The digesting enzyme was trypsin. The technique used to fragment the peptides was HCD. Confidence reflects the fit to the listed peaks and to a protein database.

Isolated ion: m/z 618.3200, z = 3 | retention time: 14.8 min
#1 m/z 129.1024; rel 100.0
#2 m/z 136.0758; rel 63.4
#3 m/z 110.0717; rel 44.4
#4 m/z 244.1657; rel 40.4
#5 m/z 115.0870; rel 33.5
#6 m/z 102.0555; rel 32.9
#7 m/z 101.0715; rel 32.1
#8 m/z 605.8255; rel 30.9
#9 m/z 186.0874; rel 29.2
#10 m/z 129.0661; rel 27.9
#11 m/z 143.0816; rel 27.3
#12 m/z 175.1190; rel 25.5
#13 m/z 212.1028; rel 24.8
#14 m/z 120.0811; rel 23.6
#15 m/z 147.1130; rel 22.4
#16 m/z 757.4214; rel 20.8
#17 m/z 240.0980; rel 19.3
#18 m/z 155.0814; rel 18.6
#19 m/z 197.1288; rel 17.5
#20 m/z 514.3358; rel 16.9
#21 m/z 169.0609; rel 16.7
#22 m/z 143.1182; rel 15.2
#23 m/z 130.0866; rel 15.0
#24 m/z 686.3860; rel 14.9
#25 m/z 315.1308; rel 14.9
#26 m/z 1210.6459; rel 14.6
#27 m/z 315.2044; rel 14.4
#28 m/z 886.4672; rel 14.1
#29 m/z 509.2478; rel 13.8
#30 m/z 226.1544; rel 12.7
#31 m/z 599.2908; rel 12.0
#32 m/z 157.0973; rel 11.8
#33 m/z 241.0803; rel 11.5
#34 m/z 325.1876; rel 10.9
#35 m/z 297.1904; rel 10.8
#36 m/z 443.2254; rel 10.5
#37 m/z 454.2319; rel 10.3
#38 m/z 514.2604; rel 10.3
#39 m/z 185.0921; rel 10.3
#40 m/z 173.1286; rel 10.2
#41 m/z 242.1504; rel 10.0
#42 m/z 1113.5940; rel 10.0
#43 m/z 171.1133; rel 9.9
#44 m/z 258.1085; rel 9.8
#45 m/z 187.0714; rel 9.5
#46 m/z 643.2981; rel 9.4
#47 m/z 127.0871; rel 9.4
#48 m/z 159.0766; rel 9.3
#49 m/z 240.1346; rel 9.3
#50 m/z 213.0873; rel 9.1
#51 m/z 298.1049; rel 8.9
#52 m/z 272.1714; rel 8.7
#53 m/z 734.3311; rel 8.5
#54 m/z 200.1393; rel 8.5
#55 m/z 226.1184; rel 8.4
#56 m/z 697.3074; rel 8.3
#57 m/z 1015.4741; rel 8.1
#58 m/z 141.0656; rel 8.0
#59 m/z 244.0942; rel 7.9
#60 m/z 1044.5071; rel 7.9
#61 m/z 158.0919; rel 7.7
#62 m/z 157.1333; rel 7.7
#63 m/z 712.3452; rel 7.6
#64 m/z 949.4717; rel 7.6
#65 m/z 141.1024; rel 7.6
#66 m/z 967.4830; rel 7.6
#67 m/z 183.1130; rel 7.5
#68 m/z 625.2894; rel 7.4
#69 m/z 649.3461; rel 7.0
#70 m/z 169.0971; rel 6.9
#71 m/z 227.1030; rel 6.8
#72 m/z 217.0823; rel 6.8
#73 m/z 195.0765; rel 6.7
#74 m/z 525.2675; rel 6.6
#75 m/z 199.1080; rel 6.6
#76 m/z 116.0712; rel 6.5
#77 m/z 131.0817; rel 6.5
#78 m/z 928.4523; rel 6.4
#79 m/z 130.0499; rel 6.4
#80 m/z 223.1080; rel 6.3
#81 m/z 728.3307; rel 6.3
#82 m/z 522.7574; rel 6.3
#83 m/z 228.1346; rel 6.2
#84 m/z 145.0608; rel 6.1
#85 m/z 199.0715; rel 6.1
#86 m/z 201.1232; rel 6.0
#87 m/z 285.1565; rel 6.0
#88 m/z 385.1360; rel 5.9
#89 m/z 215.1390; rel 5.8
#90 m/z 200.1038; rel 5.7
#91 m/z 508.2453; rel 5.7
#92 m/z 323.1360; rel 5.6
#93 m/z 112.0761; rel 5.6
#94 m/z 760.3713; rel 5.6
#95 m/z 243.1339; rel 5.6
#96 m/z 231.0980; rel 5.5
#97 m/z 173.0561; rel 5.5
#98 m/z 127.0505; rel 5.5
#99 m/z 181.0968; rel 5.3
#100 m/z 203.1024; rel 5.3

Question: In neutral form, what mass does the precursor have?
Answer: The calculation (m/z − 1.00728) × 3 returns 1851.938 Da.

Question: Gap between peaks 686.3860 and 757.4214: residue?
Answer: The difference is 71.0354, which corresponds to alanine (A), residue mass 71.0371.

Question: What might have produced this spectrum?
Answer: AAVGQESPGGLEAGN[Deamidated]AKAPK (99%)

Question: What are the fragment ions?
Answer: 101.0715 (imm Q) | 102.0555 (imm E) | 115.0870 (a2) | 129.1024 (y1-H2O) | 130.0866 (y1-NH3) | 143.0816 (b2) | 147.1130 (y1) | 212.1028 (internal PGG) | 226.1544 (y2-H2O) | 228.1346 (internal AVG) | 240.0980 (internal EAG-H2O) | 242.1504 (b3) | 244.0942 (internal AGN[Deamidated]) | 244.1657 (y2) | 258.1085 (internal EAG) | 285.1565 (internal VGQ) | 297.1904 (y3-H2O) | 315.1308 (internal GQE) | 315.2044 (y3) | 325.1876 (internal PGGL) | 454.2319 (internal PGGLE) | 514.3358 (y5) | 525.2675 (internal PGGLEA) | 605.8255 (y13^2) | 625.2894 (b7-H2O) | 643.2981 (b7) | 649.3461 (y14^2) | 686.3860 (y7) | 757.4214 (y8) | 886.4672 (y9) | 949.4717 (b11-H2O) | 967.4830 (b11) | 1113.5940 (y12) | 1210.6459 (y13)

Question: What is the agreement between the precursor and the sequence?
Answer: The theoretical value, m/z 618.3182, yields a relative error of +3.0 ppm.

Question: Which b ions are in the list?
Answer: b2, b3, b7 and b11.

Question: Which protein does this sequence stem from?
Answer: Sister chromatid cohesion protein PDS5 homolog A (PDS5A, Q29RF7), residues 1299 to 1318.

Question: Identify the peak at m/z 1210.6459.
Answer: The annotation at m/z 1210.6459 is y13, which stands for the last 13 residues (PGGLEAGNAKAPK), charge 1+.